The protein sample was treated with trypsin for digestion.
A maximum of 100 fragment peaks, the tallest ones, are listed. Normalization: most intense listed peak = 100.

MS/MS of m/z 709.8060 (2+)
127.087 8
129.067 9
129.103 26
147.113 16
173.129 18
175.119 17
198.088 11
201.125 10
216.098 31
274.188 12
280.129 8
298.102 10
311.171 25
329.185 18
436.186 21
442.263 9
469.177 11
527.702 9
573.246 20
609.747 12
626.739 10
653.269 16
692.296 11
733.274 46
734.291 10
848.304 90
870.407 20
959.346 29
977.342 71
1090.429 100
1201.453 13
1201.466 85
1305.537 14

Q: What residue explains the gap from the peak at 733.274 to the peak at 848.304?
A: Gap of 115.030 observed, consistent with residue mass 115.027 for asparagine (N) with deamidation.

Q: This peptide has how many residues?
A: Number of residues: 11.

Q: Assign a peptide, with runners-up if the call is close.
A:
  LSQLEN[Deamidated]C[Carbamidomethyl]HC[Carbamidomethyl]EK (99%)

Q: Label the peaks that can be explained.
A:
  147.113 y1
  436.186 y3
  573.246 y4
  733.274 y5
  848.304 y6
  977.342 y7
  1090.429 y8
  609.747 y9++
  1305.537 y10
  653.269 y10++
  201.125 b2
  329.185 b3
  442.263 b4
  129.103 y1-H2O
  959.346 y7-H2O
  1201.466 y9-NH3
  311.171 b3-H2O
  173.129 a2
  198.088 int SQ-H2O
  216.098 int SQ